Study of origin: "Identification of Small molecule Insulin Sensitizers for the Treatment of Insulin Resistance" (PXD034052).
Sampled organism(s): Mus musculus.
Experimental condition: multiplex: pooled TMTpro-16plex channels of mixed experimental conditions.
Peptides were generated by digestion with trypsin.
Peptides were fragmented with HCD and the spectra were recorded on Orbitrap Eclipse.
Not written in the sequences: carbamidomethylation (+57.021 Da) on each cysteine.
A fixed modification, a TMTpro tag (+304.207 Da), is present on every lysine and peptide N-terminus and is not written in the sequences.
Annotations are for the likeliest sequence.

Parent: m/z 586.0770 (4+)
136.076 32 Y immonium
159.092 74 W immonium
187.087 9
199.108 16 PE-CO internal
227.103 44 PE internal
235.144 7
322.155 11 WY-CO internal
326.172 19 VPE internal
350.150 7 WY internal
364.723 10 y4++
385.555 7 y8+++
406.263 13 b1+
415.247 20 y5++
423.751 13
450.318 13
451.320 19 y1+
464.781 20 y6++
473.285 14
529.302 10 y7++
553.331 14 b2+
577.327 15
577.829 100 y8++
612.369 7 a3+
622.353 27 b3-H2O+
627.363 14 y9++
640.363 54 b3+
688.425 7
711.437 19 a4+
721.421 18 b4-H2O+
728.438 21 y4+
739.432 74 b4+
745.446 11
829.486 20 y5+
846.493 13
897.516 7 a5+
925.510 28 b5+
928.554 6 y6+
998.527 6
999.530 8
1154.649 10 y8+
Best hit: TFSVWYVPEVTGT[-18.0106]HK
Confidence: 85%
Monoisotopic mass: 2340.2763 Da
Precursor error: +1.1 ppm
Matched intensity: 86%
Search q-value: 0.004
Protein: Filamin-A (Flna, Q8BTM8)